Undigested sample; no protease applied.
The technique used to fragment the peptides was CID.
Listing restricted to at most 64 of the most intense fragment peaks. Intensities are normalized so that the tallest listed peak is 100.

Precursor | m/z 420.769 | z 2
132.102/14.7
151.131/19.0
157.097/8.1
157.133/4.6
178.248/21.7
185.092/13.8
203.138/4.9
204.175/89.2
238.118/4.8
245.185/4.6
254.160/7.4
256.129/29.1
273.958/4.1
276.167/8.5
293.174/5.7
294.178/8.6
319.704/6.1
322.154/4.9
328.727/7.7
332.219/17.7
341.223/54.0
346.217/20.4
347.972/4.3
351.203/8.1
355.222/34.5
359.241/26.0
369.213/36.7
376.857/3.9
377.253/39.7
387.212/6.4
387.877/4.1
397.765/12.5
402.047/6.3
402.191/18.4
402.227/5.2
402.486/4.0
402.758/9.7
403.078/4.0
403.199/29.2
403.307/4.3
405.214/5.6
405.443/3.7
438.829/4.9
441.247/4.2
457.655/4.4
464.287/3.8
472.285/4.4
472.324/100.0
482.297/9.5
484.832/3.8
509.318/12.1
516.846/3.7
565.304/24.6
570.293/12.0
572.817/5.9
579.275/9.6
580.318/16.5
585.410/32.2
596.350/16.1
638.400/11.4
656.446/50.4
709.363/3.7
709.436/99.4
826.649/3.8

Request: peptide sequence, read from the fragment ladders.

The precursor sits at m/z 420.769 with charge 2+, so the neutral mass is 839.523 Da.

From a start of water plus a proton (19.018), the y ions read from the C-terminal end:
y1 132.102: +113.084 = L/I
y2 203.138: +71.036 = A
y3 359.241: +156.103 = R
y4 472.324: +113.083 = L/I
y5 585.410: +113.086 = L/I
y6 656.446: +71.036 = A
Going from the last y ion to the whole peptide (MH+): 184.08 = a gap, perhaps P + S

b ladder as read from the N-terminus, with a proton (1.007) as the base:
b2 185.092: +184.085 = a gap, perhaps P + S
b3 256.129: +71.037 = A
b4 369.213: +113.084 = L/I
b5 482.297: +113.084 = L/I
b6 638.400: +156.103 = R
b7 709.436: +71.036 = A
How far from the last b ion to MH+ minus water? 113.08 = L/I

Result: [gap 184.085]ALLRAL, incomplete where a mass is shown. Any L could be I.

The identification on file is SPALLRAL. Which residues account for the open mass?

SP accounts for the 184.085 gap (calc. 184.085).
The whole peptide comes to 839.523 Da, against 839.523 measured.

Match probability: 0.99
Fragment annotation:
y1: 132.102
a2: 157.097
b2: 185.092
y2: 203.138
b3-H2O: 238.118
b3: 256.129
b6++: 319.704
y6++: 328.727
b7-H2O++: 346.217
b4-H2O: 351.203
b7++: 355.222
y3: 359.241
b4: 369.213
y7++: 377.253
b5-H2O: 464.287
y4: 472.324
b5: 482.297
y5: 585.410
b6: 638.400
y6: 656.446
b7: 709.436